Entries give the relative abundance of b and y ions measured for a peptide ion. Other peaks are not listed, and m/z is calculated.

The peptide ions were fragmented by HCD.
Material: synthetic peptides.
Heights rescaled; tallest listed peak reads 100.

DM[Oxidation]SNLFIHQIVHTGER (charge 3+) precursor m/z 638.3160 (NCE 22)
175.119 2 (y1)
263.070 23 (b2)
300.148 3 (y5^2+)
462.231 3 (y4)
464.145 2 (b4)
538.783 12 (y9^2+)
551.753 3 (b9^2+)
577.229 8 (b5)
595.325 13 (y10^2+)
599.290 8 (y5)
608.295 10 (b10^2+)
657.829 2 (b11^2+)
668.860 35 (y11^2+)
698.358 7 (y6)
724.297 2 (b6)
725.402 17 (y12^2+)
726.359 3 (b12^2+)
782.423 18 (y13^2+)
825.939 100 (y14^2+)
869.914 2 (b15^2+)

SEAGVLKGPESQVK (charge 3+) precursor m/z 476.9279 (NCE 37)
147.113 100 (y1)
217.082 95 (b2)
246.181 29 (y2)
344.187 7 (y6^2+)
374.240 8 (y3)
436.745 19 (y8^2+)
444.209 4 (b5)
461.272 15 (y4)
493.287 15 (y9^2+)
557.293 5 (b6)
571.332 9 (y11^2+)
606.851 8 (y12^2+)
687.367 15 (y6)
744.389 81 (y7)
839.462 8 (b9)
872.484 29 (y8)
985.568 9 (y9)

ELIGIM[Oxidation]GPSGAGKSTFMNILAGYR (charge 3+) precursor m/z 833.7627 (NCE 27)
175.119 27 (y1)
243.134 89 (b2)
356.218 13 (b3)
395.204 14 (y3)
413.239 18 (b4)
466.241 21 (y4)
579.325 48 (y5)
729.382 10 (y13^2+)
806.452 26 (y7)
827.433 11 (b8)
885.454 29 (y17^2+)
913.965 77 (y18^2+)
914.465 72 (b9)
937.492 11 (y8)
960.982 9 (b19^2+)
987.482 85 (y19^2+)
1044.024 18 (y20^2+)
1072.535 100 (y21^2+)
1084.561 13 (y9)
1129.077 46 (y22^2+)
1185.609 11 (y10)
1272.641 24 (y11)